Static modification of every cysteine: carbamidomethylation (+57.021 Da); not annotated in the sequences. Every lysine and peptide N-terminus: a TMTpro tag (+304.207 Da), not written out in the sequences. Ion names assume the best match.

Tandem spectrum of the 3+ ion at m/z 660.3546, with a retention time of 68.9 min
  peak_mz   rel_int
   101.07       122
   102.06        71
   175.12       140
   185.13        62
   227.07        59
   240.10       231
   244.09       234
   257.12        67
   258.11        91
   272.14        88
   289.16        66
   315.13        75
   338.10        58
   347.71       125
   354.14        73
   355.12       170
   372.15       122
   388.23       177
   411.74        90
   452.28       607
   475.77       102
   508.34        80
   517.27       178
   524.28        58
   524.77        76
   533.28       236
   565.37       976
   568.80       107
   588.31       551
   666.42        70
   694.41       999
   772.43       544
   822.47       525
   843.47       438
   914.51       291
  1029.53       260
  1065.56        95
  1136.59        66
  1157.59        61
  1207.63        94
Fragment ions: 101.07 -> Q immonium | 102.06 -> E immonium | 175.12 -> y1 | 185.13 -> int AL | 240.10 -> int EQ-H2O | 244.09 -> int QN(+0.98) | 257.12 -> int QQ | 258.11 -> int EQ | 272.14 -> y2-NH3 | 289.16 -> y2 | 315.13 -> int QN(+0.98)A | 372.15 -> int QQN(+0.98) | 388.23 -> y3 | 452.28 -> b1 | 517.27 -> y4 | 565.37 -> b2 | 588.31 -> y5 | 666.42 -> a3 | 694.41 -> b3 | 772.43 -> y7 | 822.47 -> b4 | 843.47 -> y8 | 914.51 -> y9 | 1029.53 -> y10 | 1065.56 -> b6 | 1136.59 -> b7 | 1157.59 -> y11 | 1207.63 -> b8
Possible identities: {"FLEQQN(+0.98)AALAAEVNR": "99%"}
Calculated monoisotopic mass: 1978.0444 Da; Precursor mass error: -1.2 ppm; Matched intensity: 86%; Bond coverage: 13 of 14; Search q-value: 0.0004; Species: Mus musculus; Observed mass: 1978.042 Da; Stretches of unproven order: L9-A10

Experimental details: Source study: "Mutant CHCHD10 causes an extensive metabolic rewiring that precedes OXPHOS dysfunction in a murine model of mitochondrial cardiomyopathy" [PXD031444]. Sampled organism(s): Mus musculus. Sample conditions: material: heart. Peptides were produced with trypsin as the protease. Precursors were fragmented using HCD; instrument: Orbitrap Fusion Lumos.